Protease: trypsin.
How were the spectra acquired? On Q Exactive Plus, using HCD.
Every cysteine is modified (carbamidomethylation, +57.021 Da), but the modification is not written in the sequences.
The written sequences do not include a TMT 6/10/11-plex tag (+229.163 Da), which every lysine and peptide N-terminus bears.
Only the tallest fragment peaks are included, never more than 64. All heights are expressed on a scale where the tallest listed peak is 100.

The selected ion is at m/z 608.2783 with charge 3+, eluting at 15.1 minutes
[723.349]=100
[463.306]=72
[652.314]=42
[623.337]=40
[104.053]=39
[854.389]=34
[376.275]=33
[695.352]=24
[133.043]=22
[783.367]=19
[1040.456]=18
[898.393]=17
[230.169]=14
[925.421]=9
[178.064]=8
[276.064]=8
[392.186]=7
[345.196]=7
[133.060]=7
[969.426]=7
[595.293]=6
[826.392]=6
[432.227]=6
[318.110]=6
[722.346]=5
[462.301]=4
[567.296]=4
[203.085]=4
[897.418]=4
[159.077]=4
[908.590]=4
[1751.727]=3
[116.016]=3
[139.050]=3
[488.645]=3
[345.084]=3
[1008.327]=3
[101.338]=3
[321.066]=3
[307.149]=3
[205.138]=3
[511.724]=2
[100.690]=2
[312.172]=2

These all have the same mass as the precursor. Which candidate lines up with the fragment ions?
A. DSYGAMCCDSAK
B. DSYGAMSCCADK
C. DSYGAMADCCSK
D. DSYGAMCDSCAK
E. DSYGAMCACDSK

The answer is DSYGAMADCCSK, option C. Matches (b and y ions) = 8 for A, 8 for B, 16 for C, 8 for D and 9 for E.

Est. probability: 0.99
Assigned peaks: 104.053 is immonium M | 133.043 is immonium C(cam) | 203.085 is internal AM | 230.169 is whole tag | 276.064 is internal DC | 312.172 is y3^2 | 318.110 is internal MAD | 321.066 is internal CC | 345.196 is b1 | 376.275 is y1 | 392.186 is y4^2 | 432.227 is b2 | 463.306 is y2 | 567.296 is a3 | 595.293 is b3 | 623.337 is y3 | 652.314 is b4 | 695.352 is a5 | 723.349 is b5 | 783.367 is y4 | 826.392 is a6 | 854.389 is b6 | 898.393 is y5 | 925.421 is b7 | 969.426 is y6 | 1040.456 is b8